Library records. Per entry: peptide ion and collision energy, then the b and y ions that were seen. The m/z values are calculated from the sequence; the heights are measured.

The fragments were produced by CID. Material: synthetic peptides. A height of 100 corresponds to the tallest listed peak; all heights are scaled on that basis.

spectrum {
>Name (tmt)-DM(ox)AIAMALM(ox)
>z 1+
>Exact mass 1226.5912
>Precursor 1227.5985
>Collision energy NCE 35
MZ,INTENSITY,label
345.197,1,b1
492.233,3,b2
563.270,7,b3
676.354,24,b4
747.391,28,b5
878.431,46,b6
883.409,2,y8
949.468,76,b7
1062.552,100,b8
}

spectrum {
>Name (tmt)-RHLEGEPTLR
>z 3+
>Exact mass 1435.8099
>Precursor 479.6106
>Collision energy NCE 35
MZ,INTENSITY,label
175.119,23,y1
193.639,2,b1²⁺
243.655,2,y4²⁺
262.169,4,b2²⁺
288.203,2,y2
318.711,8,b3²⁺
383.232,29,b4²⁺
386.271,8,b1
389.251,6,y3
401.209,15,y7²⁺
411.743,23,b5²⁺
457.751,100,y8²⁺
486.303,31,y4
523.330,4,b2
524.790,6,b7²⁺
526.280,17,y9²⁺
575.314,35,b8²⁺
615.346,4,y5
631.856,31,b9²⁺
672.367,21,y6
801.410,10,y7
914.494,4,y8
}

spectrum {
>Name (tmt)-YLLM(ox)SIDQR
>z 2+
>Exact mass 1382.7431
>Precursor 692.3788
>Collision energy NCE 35
MZ,INTENSITY,label
303.178,100,y2
393.234,5,b1
506.318,5,b2
619.402,10,b3
1081.580,90,b7
}

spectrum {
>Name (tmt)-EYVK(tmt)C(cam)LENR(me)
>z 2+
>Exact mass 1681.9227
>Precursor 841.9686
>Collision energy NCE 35
MZ,INTENSITY,label
303.178,41,y2
359.213,21,b1
432.220,3,y3
489.805,6,b4²⁺
522.276,24,b2
531.800,5,y6²⁺
545.304,5,y4
569.820,7,b5²⁺
581.334,9,y7²⁺
621.345,18,b3
626.362,15,b6²⁺
662.866,100,y8²⁺
690.883,34,b7²⁺
705.335,20,y5
747.905,62,b8²⁺
978.602,23,b4
1062.593,22,y6
1138.633,5,b5
1161.661,14,y7
1251.717,13,b6
1324.724,28,y8
1380.760,85,b7
1494.803,27,b8
}

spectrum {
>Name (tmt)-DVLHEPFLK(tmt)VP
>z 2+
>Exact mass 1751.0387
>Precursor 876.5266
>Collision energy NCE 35
MZ,INTENSITY,label
345.197,15,b1
444.266,10,b2
529.826,3,y7²⁺
557.350,17,b3
572.397,5,y3
590.832,1,b8²⁺
598.355,3,y8²⁺
685.481,6,y4
694.409,18,b4
704.432,3,y10²⁺
769.461,51,b9²⁺
818.995,100,b10²⁺
823.451,49,b5
832.549,8,y5
920.504,2,b6
929.602,37,y6
1058.645,12,y7
1067.572,3,b7
1180.656,5,b8
1195.704,13,y8
1308.788,6,y9
1407.856,7,y10
}

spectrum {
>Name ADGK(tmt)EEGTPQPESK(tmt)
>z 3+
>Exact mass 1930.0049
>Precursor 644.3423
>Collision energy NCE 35
MZ,INTENSITY,label
244.093,2,b3
296.679,3,y3²⁺
301.179,1,b4²⁺
345.205,16,y4²⁺
376.276,9,y1
409.234,2,y5²⁺
430.222,3,b6²⁺
457.761,57,y6²⁺
458.732,3,b7²⁺
463.308,14,y2
508.285,3,y7²⁺
509.256,12,b8²⁺
536.795,2,y8²⁺
557.783,5,b9²⁺
592.350,9,y3
601.351,5,b4
621.812,46,b10²⁺
665.838,2,y10²⁺
670.338,1,b11²⁺
689.403,100,y4
730.393,2,b5
734.859,5,b12²⁺
817.462,9,y5
844.467,1,y11²⁺
859.436,6,b6
914.514,19,y6
916.457,8,b7
930.491,3,y13²⁺
1015.562,6,y7
1017.505,49,b8
1072.584,1,y8
1114.558,4,b9
1242.616,9,b10
}

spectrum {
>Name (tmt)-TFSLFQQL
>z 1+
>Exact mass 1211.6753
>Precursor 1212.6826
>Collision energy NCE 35
MZ,INTENSITY,label
478.286,11,b2
535.287,2,y4
565.318,29,b3
648.372,2,y5
678.402,49,b4
825.471,71,b5
882.472,2,y7
953.529,91,b6
1081.588,100,b7
}

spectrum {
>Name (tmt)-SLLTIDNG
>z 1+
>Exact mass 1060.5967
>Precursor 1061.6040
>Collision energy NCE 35
MZ,INTENSITY,label
317.202,3,b1
430.286,13,b2
543.370,25,b3
644.418,34,b4
745.409,1,y7
757.502,27,b5
872.529,100,b6
986.572,24,b7
}

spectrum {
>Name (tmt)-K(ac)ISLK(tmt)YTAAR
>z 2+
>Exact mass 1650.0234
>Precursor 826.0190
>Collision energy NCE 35
MZ,INTENSITY,label
246.156,2,y2
317.193,7,y3
400.276,93,b1
418.241,10,y4
469.785,3,y6²⁺
513.360,37,b2
526.327,3,y7²⁺
535.871,18,b5²⁺
569.843,14,y8²⁺
581.304,29,y5
600.392,20,b3
617.402,21,b6²⁺
626.385,26,y9²⁺
667.926,25,b7²⁺
703.445,50,b8²⁺
713.476,10,b4
738.963,75,b9²⁺
938.562,29,y6
1051.646,23,y7
1070.734,26,b5
1138.678,100,y8
1233.797,18,b6
1251.762,99,y9
1334.845,9,b7
1405.882,13,b8
1476.919,42,b9
}

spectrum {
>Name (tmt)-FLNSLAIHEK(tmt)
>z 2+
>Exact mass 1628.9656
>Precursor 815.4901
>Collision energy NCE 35
MZ,INTENSITY,label
376.276,48,y1
377.239,32,b1
490.323,23,b2
505.318,49,y2
563.335,4,b8²⁺
570.832,5,y8²⁺
604.366,25,b3
627.856,7,b9²⁺
642.377,100,y3
691.398,27,b4
755.461,42,y4
804.482,28,b5
826.498,36,y5
875.519,70,b6
939.582,20,y6
988.603,71,b7
1026.615,25,y7
1125.662,28,b8
1140.657,33,y8
1253.741,35,y9
1254.704,49,b9
}